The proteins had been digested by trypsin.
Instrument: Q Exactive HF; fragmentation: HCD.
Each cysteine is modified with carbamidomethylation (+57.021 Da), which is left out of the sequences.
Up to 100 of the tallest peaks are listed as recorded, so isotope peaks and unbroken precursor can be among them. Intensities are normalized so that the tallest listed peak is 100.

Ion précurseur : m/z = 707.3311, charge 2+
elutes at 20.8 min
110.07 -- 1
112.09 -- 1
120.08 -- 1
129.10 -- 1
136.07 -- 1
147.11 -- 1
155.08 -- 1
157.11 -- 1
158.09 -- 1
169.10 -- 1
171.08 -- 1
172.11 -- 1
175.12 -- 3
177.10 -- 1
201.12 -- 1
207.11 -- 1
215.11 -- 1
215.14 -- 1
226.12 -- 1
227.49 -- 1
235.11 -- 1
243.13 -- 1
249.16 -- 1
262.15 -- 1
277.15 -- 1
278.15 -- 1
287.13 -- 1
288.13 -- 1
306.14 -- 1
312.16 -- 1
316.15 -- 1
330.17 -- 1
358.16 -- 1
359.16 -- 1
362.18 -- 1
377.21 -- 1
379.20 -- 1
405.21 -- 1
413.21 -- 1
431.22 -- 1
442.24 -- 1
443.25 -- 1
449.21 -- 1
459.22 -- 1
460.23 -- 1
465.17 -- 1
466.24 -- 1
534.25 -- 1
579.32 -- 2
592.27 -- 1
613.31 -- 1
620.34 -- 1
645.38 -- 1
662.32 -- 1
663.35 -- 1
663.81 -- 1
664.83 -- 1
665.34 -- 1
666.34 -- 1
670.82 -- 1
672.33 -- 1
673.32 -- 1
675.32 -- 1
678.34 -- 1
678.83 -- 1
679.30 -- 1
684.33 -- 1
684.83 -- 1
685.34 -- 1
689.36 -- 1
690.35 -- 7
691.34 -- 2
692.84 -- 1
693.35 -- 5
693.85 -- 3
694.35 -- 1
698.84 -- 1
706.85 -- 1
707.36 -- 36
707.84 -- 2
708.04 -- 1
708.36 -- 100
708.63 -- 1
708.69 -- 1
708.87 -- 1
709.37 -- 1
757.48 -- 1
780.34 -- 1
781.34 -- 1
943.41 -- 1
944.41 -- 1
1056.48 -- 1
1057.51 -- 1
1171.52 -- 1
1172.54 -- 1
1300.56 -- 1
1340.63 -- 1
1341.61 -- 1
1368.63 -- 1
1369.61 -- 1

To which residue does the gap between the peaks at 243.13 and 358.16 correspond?
Measured gap 115.03 versus residue mass 115.03: a match to aspartate (D).

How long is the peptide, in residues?
Residue count: 12.

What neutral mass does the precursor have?
The calculation (m/z − 1.00728) × 2 returns 1412.648 Da.

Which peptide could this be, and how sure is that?
1. IEDLYTSSQDSR: near certain

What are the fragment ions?
- immonium R-NH3, 112.09
- immonium Y, 136.07
- y1-H2O, 157.11
- y1-NH3, 158.09
- y1, 175.12
- a2, 215.14
- b2, 243.13
- y2, 262.15
- a3, 330.17
- b3, 358.16
- b3 iso1, 359.16
- y5, 592.27
- y6, 679.30
- y7, 780.34
- y7 iso1, 781.34
- y8, 943.41
- y8 iso1, 944.41
- y9, 1056.48
- y10, 1171.52
- y11, 1300.56

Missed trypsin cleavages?
Zero missed sites.

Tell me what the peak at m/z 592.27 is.
At m/z 592.27: y5, corresponding to the last 5 residues (SQDSR), charge 1+.